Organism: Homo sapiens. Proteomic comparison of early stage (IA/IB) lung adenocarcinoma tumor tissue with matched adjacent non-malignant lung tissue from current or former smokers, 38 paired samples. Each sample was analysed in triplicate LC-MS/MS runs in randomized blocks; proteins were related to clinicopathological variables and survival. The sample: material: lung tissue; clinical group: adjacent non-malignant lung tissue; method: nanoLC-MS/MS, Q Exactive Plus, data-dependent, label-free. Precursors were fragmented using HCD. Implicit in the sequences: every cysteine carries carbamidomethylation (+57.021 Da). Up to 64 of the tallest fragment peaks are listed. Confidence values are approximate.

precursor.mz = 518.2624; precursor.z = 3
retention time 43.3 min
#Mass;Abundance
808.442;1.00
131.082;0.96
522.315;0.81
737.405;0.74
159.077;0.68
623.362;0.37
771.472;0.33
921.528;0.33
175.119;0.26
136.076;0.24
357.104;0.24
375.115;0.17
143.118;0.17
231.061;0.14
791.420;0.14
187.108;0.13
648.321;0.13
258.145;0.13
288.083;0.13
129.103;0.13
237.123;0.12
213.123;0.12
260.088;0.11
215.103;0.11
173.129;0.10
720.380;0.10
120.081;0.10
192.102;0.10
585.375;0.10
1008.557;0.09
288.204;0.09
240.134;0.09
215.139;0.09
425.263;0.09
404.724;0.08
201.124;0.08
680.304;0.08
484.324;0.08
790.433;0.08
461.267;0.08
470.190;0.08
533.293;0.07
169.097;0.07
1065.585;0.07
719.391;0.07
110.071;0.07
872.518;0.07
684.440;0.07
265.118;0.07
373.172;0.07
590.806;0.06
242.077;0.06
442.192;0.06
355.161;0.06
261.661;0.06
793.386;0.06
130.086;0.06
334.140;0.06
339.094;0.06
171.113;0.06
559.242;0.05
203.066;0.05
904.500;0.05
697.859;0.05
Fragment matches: 110.071: immonium H, 131.082: a2, 143.118: int AV-CO, 159.077: b2, 171.113: int AV, 173.129: int SL-CO, 175.119: y1, 187.108: int VD-CO, 201.124: int SL, 203.066: int DN[Deamidated]-CO, 215.103: int VD, 231.061: int DN[Deamidated], 240.134: b3-H2O, 242.077: int N[Deamidated]GS-H2O, 258.145: b3, 260.088: int N[Deamidated]GS, 261.661: y4 2+, 288.083: int DN[Deamidated]G, 288.204: y2, 355.161: b4-H2O, 373.172: b4, 375.115: int DN[Deamidated]GS, 404.724: y7 2+, 425.263: y3, 461.267: y8 2+, 470.190: b5-H2O, 522.315: y4, 533.293: y10 2+, 590.806: y11 2+, 623.362: y5, 648.321: y12 2+, 697.859: y13 2+, 719.391: y6-H2O, 720.380: y6-NH3, 737.405: y6, 790.433: y7-H2O, 791.420: y7-NH3, 808.442: y7, 904.500: y8-NH3, 921.528: y8, 1008.557: y9, 1065.585: y10
Candidates:
1. SAVDN[Deamidated]GSLANTPHLR: 0.99
Molecular formula: C64H105N21O24; Intensity explained: 78%; Cleavages seen: 13 of 14; Source protein: Decorin (DCN, P07585); Residues the ladder does not order: S1-A2